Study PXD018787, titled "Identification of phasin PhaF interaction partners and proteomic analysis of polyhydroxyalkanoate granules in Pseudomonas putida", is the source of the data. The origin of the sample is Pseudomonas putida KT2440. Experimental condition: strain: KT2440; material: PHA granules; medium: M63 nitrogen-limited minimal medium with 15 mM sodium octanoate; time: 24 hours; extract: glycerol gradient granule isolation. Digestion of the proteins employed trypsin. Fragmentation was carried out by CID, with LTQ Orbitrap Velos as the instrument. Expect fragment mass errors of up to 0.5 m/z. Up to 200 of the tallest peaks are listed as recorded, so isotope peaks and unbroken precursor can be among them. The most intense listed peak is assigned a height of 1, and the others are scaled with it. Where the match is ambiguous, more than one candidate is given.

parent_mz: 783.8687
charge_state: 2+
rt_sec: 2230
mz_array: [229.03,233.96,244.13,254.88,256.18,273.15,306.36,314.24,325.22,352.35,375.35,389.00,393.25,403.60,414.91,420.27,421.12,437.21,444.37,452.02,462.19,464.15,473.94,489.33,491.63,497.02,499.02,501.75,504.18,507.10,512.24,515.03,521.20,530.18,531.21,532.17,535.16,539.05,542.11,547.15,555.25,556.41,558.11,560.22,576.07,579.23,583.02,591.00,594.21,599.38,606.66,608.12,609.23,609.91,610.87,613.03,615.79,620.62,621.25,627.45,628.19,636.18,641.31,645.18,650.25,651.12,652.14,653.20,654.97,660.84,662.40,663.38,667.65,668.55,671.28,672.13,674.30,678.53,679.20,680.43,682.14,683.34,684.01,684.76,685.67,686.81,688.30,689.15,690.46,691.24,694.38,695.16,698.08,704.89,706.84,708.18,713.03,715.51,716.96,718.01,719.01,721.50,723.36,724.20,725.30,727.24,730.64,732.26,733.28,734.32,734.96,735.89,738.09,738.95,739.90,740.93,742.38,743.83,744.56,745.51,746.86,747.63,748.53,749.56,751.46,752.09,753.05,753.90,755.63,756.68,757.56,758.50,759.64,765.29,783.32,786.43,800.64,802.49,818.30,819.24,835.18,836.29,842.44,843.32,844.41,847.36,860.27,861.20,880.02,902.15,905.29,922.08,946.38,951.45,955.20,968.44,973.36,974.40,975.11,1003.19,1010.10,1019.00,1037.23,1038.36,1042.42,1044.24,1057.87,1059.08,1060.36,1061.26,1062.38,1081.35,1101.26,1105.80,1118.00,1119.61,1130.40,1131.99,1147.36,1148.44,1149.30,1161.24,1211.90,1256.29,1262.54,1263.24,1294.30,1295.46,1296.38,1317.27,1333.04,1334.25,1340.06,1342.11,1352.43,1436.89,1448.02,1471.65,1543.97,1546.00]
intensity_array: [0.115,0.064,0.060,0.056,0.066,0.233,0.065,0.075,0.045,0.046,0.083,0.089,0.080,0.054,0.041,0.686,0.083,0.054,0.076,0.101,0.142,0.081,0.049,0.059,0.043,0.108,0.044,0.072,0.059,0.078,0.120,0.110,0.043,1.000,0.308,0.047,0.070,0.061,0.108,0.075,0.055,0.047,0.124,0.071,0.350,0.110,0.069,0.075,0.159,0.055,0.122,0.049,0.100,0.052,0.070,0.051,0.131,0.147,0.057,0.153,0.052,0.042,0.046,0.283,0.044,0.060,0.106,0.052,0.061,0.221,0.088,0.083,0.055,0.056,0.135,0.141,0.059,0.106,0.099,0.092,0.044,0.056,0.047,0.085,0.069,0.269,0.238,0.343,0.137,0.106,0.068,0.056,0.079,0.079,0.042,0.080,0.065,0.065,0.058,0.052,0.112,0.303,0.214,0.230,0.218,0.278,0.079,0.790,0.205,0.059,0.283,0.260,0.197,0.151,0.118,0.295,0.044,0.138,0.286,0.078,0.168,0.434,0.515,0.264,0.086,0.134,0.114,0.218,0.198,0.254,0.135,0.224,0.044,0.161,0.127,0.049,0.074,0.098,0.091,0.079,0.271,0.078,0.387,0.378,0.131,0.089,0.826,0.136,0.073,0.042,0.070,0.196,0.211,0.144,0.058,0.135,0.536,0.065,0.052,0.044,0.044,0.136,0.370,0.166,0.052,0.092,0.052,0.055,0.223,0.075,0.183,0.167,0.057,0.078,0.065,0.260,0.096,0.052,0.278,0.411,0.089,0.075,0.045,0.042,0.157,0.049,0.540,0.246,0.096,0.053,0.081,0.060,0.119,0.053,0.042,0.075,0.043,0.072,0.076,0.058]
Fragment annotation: y2 = 233.96; b2 = 273.15; b3 = 420.27; b3 M+1 = 421.12; b4 = 507.10; y5 = 530.18; y5 M+1 = 531.21; b5-H2O = 576.07; b5 = 594.21; y6-NH3 = 628.19; y6 = 645.18; a6 = 679.20; b6-H2O = 689.15; y7 = 732.26; y7 M+1 = 733.28; b7-NH3 = 818.30; b7 = 835.18; b7 M+1 = 836.29; y8 = 860.27; y8 M+1 = 861.20; b8-NH3 = 905.29; y9 = 973.36; y9 M+1 = 974.40; b9 = 1037.23; b9 M+1 = 1038.36; y10-H2O = 1042.42; y10 = 1060.36; y10 M+1 = 1061.26; y11 = 1147.36; b11 = 1262.54; y12 = 1294.30; y12 M+1 = 1295.46
Call: (+57.02)-TNFSSLQSDPQASK
ID confidence: moderate, 70%
Neutral mass: 1565.723 Da